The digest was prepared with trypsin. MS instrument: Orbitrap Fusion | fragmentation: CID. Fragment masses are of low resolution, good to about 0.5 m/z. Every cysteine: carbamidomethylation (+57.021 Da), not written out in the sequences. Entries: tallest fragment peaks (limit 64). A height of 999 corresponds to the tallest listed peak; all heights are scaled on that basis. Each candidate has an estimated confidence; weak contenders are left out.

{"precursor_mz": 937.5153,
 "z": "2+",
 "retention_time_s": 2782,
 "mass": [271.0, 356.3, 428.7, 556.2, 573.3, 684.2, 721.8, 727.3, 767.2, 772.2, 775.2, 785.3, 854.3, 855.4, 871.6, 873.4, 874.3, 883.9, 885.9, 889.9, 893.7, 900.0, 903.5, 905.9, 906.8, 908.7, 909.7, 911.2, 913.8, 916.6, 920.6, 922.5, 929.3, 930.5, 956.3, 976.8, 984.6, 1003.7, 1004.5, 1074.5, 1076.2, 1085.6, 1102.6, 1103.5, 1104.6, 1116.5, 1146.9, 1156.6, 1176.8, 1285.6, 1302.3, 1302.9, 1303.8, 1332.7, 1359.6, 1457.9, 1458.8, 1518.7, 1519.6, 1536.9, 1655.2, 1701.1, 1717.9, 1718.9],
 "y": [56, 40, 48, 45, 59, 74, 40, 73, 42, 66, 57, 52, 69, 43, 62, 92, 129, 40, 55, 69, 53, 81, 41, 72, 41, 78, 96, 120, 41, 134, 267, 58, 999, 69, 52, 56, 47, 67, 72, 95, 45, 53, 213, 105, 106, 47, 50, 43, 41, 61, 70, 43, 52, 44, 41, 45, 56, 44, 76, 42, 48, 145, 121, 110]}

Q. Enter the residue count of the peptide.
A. Peptide length = 18 residues.

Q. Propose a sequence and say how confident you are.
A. RAQSVANYLVAQGVNGAR
Confidence in the match: near certain, 99%

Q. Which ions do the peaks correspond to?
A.
- b3, 356.3
- y6-NH3, 556.2
- y6, 573.3
- b7, 727.3
- y8, 772.2
- y9-NH3, 854.3
- y9-NH3 13C, 855.4
- y9, 871.6
- b8-NH3, 873.4
- parent-NH3²⁺, 929.3
- y10, 984.6
- b9, 1003.7
- a10, 1074.5
- b10-NH3, 1085.6
- b10, 1102.6
- b10 13C, 1103.5
- b11-NH3, 1156.6
- y13, 1332.7
- b14, 1457.9
- y15, 1518.7
- y17, 1717.9
- y17 13C, 1718.9